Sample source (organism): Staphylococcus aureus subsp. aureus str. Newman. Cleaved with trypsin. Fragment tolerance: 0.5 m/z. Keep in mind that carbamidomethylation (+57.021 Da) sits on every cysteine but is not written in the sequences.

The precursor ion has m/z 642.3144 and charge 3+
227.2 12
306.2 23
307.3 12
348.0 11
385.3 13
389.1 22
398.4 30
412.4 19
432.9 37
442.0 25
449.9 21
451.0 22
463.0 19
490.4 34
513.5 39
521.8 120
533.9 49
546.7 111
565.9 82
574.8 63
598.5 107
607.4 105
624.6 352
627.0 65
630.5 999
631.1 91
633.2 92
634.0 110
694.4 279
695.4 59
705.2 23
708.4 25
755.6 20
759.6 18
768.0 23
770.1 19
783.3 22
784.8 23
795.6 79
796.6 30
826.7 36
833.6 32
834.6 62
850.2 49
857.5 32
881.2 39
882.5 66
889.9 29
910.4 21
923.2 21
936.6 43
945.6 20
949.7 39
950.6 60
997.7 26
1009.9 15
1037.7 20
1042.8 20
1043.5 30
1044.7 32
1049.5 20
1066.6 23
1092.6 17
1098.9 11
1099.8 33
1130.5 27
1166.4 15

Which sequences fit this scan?
WSIHTDTSDSTGYTLLK 99%

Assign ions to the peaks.
442.0: y8++; 565.9: b10++; 607.4: b5-H2O or b11-H2O++; 694.4: y6; 695.4: y6 iso1; 795.6: y7; 796.6: y7 iso1; 826.7: y15++; 833.6: b15++; 882.5: y8; 889.9: b16++; 997.7: y9; 1043.5: b9; 1130.5: b10

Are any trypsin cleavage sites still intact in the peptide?
None.

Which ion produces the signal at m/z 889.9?
The peak at m/z 889.9 is b16++: the first 16 residues (WSIHTDTSDSTGYTLL), charge 2+.

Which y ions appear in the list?
y6, y7, y8, y9 and y15.

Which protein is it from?
Glucokinase (glk, A0A0H3K8S3), residues 30 to 46.